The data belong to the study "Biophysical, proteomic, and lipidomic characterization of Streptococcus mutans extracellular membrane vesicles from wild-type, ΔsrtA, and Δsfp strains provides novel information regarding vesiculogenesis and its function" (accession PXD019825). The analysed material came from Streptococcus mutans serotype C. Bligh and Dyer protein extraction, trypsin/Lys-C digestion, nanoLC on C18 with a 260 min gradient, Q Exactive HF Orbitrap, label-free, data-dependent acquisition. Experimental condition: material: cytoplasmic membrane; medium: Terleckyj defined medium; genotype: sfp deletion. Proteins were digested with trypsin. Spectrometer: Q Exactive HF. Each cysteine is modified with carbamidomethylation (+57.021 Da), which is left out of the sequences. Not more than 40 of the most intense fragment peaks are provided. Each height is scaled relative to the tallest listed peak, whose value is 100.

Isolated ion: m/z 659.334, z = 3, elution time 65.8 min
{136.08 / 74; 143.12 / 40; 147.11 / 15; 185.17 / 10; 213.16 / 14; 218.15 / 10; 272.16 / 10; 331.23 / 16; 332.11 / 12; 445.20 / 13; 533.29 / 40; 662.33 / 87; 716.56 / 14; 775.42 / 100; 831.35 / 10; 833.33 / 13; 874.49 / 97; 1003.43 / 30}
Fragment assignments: 147.11 (y1), 218.15 (y2), 331.23 (y3), 533.29 (y5), 662.33 (y6), 775.42 (y7), 874.49 (y8), 272.16 (b3), 1003.43 (b10), 143.12 (a2), 185.17 (int VI-28), 213.16 (int VI), 332.11 (int ESD), 445.20 (int IESD)
Putative peptide: GITSQTADNDVVIESDLAK [high]
Mods: none; Matched intensity: 82%; Protein: ABC transporter permease (IGS65_002785, A0AAX1K4W8); Position in protein: 184-202; Taxon: Streptococcus mutans; Order not shown by the fragments: G1-T3, S4-D10, S15-D16